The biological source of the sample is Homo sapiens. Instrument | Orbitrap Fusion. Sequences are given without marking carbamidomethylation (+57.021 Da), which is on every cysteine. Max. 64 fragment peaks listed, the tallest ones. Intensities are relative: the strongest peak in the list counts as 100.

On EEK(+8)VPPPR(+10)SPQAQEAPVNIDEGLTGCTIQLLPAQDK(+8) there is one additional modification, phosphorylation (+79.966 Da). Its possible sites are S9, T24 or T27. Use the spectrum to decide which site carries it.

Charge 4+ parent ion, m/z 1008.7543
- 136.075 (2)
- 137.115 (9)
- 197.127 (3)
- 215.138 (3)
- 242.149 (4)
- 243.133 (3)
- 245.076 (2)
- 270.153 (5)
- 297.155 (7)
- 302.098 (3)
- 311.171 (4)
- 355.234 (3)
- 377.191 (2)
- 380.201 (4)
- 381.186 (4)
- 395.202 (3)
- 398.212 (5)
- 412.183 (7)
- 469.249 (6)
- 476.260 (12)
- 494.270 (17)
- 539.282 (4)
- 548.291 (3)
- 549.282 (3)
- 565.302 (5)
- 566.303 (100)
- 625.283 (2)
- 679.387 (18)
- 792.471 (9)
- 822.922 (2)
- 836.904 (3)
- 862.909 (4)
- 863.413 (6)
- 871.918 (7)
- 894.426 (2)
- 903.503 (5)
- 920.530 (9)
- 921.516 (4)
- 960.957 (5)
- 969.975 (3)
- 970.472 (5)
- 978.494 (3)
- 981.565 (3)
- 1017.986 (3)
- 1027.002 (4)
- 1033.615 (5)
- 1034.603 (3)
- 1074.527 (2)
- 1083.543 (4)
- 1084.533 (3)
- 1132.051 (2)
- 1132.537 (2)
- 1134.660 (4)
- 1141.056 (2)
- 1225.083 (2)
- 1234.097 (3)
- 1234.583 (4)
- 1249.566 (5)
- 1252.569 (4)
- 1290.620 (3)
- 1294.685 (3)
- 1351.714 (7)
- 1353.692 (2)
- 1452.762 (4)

The ion evidence from b18 2+ at 1027.002, b19 2+ at 1083.543 and y13 at 1452.762 matches a modified S9 and not a modification on T24. Agreement with b18 2+ at 1027.002, y12 at 1351.714 and y13 at 1452.762 is found for S9 but not for T27. Position of the modification: S9. Written out: EEK(+8)VPPPR(+10)S(ph)PQAQEAPVNIDEGLTGCTIQLLPAQDK(+8).

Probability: 99%
Identified fragments: 137.115 y1-H2O, 197.127 int(VP), 215.138 int(LT), 242.149 int(IQ), 245.076 int(DE), 270.153 y2, 297.155 int(PQA), 302.098 int(DEG), 311.171 int(PVN), 355.234 int(IQL), 377.191 b3-H2O, 380.201 y3-H2O, 381.186 y3-NH3, 395.202 b3, 398.212 y3, 412.183 int(PAQD), 469.249 y4, 494.270 b4, 539.282 int(PVNID), 548.291 y5-H2O, 549.282 y5-NH3, 566.303 y5, 625.283 int(PPPR(+10)S(ph)), 679.387 y6, 792.471 y7, 822.922 b15-H3PO4 2+, 862.909 b15-H2O 2+, 863.413 b15-H2O 2+ 13C, 871.918 b15 2+, 903.503 y8-NH3, 920.530 y8, 969.975 b17 2+, 970.472 b17 2+ 13C, 1017.986 b18-H2O 2+, 1027.002 b18 2+, 1033.615 y9, 1034.603 y9 13C, 1074.527 b19-H2O 2+, 1083.543 b19 2+, 1132.051 b20-H2O 2+, 1132.537 b20-NH3 2+, 1134.660 y10, 1141.056 b20 2+, 1225.083 b22-H2O 2+, 1234.097 b22 2+, 1234.583 b22 2+ 13C, 1290.620 b23 2+, 1294.685 y11, 1351.714 y12, 1452.762 y13